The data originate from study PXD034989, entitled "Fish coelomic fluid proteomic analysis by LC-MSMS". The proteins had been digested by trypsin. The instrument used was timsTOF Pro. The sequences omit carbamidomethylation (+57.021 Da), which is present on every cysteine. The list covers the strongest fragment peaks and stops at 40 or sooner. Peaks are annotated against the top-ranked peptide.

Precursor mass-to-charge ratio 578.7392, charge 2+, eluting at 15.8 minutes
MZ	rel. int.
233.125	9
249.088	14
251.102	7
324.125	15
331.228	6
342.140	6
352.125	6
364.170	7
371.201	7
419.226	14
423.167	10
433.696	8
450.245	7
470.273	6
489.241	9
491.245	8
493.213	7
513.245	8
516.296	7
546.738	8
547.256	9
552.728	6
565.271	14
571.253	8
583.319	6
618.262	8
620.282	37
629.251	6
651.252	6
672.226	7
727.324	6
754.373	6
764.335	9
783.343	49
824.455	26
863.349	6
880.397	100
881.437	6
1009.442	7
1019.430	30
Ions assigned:
* 249.088 = a2
* 489.241 = y4
* 546.738 = precursor-CH4SO++
* 620.282 = y5
* 783.343 = y6
* 880.397 = y7
* 1009.442 = y8
Proposed sequence: M(ox)EPYMENAR
How sure: confident
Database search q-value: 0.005
Protein match: Apolipoprotein A-I-like (LOC113049064, A0A6P6K3S7)
Location: 238-246
Precursor neutral mass: 1155.464 Da
Residues whose order the peaks leave open: E6-R9